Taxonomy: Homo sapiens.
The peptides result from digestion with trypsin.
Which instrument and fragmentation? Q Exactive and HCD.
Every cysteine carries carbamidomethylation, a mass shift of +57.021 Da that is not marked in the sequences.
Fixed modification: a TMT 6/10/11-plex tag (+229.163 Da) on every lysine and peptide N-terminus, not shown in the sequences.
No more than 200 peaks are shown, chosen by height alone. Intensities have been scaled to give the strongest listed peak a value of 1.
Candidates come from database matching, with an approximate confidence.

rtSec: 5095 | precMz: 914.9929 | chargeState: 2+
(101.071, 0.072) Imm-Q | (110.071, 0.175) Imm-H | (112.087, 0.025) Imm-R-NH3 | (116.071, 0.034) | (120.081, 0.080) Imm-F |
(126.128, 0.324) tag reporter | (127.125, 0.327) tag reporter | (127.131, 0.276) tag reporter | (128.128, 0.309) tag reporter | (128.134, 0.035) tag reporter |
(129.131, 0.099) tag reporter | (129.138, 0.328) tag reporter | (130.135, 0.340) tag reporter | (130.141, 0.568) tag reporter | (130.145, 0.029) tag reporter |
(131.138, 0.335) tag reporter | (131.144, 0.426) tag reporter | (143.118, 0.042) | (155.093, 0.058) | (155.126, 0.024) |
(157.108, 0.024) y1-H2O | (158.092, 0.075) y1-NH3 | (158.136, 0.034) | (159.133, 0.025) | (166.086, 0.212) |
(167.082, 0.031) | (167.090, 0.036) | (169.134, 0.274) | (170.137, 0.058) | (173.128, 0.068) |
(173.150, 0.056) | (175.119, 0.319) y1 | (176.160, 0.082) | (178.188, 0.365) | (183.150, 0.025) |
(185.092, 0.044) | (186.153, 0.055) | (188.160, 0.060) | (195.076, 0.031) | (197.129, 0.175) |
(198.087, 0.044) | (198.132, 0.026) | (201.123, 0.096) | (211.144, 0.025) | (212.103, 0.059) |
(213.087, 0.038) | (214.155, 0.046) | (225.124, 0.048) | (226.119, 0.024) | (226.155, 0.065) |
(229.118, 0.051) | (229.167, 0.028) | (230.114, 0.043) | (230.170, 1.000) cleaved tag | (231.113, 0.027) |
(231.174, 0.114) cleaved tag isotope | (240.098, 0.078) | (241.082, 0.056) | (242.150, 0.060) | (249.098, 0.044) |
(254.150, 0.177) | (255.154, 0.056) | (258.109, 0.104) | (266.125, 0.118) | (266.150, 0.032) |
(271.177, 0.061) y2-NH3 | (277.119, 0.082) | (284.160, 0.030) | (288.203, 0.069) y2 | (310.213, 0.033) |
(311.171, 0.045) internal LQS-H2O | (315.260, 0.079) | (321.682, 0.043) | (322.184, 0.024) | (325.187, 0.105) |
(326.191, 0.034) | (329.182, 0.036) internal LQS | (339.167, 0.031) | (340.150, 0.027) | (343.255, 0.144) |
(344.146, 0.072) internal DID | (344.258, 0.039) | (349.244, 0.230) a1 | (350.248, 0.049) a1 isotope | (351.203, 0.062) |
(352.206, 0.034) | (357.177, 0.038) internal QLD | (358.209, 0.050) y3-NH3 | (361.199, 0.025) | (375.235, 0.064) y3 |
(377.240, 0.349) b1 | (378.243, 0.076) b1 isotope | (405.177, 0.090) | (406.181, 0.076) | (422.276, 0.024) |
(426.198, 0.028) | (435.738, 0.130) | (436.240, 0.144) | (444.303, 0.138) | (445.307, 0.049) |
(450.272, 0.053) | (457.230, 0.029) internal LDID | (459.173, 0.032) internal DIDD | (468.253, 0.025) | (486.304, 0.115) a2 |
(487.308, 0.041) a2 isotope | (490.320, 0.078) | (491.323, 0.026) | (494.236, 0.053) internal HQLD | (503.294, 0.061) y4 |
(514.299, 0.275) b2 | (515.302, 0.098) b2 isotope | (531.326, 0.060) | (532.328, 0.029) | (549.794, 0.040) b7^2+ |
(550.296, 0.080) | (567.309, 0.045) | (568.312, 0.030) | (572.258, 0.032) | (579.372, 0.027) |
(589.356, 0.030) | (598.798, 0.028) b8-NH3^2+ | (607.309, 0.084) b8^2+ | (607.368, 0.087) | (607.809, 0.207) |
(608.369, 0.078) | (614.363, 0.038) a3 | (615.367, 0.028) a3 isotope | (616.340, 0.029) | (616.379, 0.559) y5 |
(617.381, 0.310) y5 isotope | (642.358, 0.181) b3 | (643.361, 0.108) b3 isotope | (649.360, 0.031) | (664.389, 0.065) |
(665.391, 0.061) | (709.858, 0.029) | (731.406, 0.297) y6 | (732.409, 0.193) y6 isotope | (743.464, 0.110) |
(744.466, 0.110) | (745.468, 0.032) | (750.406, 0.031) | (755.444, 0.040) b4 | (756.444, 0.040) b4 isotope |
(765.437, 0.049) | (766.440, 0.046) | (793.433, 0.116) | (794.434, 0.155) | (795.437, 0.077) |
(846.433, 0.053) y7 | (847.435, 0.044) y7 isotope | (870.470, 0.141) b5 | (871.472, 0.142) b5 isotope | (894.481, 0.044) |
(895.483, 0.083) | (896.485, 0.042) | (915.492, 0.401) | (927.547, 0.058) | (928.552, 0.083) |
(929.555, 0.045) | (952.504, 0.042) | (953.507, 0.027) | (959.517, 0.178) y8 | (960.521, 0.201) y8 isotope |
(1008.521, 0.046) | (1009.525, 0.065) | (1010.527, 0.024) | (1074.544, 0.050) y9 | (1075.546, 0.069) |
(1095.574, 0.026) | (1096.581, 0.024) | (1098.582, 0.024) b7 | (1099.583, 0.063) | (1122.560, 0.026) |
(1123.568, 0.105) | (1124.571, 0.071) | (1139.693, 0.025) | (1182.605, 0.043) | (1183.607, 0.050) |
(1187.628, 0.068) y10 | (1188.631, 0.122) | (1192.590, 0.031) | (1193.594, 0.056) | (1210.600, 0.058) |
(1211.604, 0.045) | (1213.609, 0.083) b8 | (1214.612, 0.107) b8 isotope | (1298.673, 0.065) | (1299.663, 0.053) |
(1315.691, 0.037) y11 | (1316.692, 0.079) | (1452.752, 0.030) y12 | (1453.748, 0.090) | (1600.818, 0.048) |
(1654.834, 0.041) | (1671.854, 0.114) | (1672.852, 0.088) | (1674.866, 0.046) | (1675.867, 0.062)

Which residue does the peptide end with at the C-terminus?
Arginine (R).

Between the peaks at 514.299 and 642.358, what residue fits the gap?
The peaks are 128.059 apart, matching glutamine (Q) with residue mass 128.059.

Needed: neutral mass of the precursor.
First m/z − 1.00728, then × 2: 1827.971 Da.

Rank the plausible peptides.
FHQLDIDDLQSIR 99%

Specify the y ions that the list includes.
y1, y2, y3, y4, y5, y6, y7, y8, y9, y10, y11 and y12.

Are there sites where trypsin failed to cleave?
None were missed.

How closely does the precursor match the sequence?
A theoretical m/z of 914.9914 puts the error at +1.7 ppm.